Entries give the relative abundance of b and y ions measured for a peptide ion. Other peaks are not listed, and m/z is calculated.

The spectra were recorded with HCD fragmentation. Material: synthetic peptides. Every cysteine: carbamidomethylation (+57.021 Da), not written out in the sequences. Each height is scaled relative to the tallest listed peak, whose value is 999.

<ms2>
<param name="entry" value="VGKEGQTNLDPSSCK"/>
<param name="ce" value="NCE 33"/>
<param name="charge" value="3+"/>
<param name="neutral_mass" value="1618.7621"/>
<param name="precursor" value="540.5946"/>
<peak_mz>578.260 289.634 693.287 481.208 394.175 814.405 307.143 806.371 599.315 760.854 157.097 407.706 700.362 414.235 521.762 147.113 285.192 464.248 920.414 1042.516 347.147 471.256 732.343 1021.462</peak_mz>
<RelativeIntensity>999 260 180 140 100 90 80 80 60 60 40 40 40 30 30 20 20 20 20 20 10 10 10 10</RelativeIntensity>
<annotation>"y5+" "y5++" "y6+" "y4+" "y3+" "b8+" "y2+" "y7+" "b6+" "y14++" "b2+" "b8++" "b7+" "b4+" "b10++" "y1+" "b3+" "b9++" "y8+" "b10+" "y6++" "b5+" "y13++" "y9+"</annotation>
</ms2>

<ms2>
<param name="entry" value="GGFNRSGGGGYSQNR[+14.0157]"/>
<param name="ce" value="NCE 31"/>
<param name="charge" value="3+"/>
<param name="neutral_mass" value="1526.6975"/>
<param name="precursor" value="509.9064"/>
<peak_mz>518.268 633.800 847.381 707.335 431.236 681.331 790.359 733.338 303.178 576.779 676.316 738.353 259.638 1010.444 115.050 189.135 532.263 619.295 341.169 795.374 852.396 262.119 424.194 498.728 909.417 996.449 367.172 395.683 505.726</peak_mz>
<RelativeIntensity>999 639 390 300 260 160 160 150 140 100 90 80 70 70 60 60 60 60 50 50 50 30 20 20 20 20 10 10 10</RelativeIntensity>
<annotation>"y4+" "y12++" "b10+" "y13++" "y3+" "y5+" "b9+" "b8+" "y2+" "y11++" "b7+" "y6+" "y4++" "b11+" "b2+" "y1+" "b5+" "b6+" "y5++" "y7+" "y8+" "b3+" "b10++" "y10++" "y9+" "y10+" "b8++" "b9++" "b11++"</annotation>
</ms2>

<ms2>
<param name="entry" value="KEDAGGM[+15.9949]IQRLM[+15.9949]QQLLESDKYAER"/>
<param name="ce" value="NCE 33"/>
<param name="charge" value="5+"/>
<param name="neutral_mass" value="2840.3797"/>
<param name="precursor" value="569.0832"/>
<peak_mz>558.252 555.775 175.119 538.262 612.317 434.712 675.346 868.416 666.357 681.829 997.458 375.199 705.287 499.233 551.769 713.041 1110.543 608.311 333.682 781.384 745.858 353.147 391.196 676.346 540.261 304.162 501.230 454.888 632.660 740.376 809.887 258.145 373.172 444.209 269.635</peak_mz>
<RelativeIntensity>999 799 729 658 505 411 388 376 341 329 317 282 282 270 200 200 200 188 165 165 153 141 141 141 129 117 117 106 106 82 82 59 59 47 35</RelativeIntensity>
<annotation>"b6+" "y9++" "y1+" "y4+" "y10++" "y7++" "y16+++" "y7+" "y5+" "b12++" "y8+" "y3+" "b7+" "y8++" "b10++" "y17+++" "y9+" "b11++" "y5++" "y6+" "b13++" "b7++" "y6++" "y11++" "b14+++" "y2+" "b5+" "b12+++" "y15+++" "y12++" "b14++" "b2+" "b3+" "b4+" "y4++"</annotation>
</ms2>

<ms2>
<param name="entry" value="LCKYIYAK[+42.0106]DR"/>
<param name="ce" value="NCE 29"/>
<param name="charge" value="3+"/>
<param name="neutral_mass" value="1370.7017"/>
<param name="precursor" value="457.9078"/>
<peak_mz>531.289 694.352 460.251 970.499 565.280 629.816 807.436 175.119 290.146 678.364 274.122 549.801 347.680 402.217 266.148 230.629 841.428</peak_mz>
<RelativeIntensity>999 769 420 340 280 220 220 190 130 120 100 100 90 70 60 20 10</RelativeIntensity>
<annotation>"y4+" "y5+" "y3+" "y7+" "b4+" "y9++" "y6+" "y1+" "y2+" "b5+" "b2+" "y8++" "y5++" "b3+" "y4++" "y3++" "b6+"</annotation>
</ms2>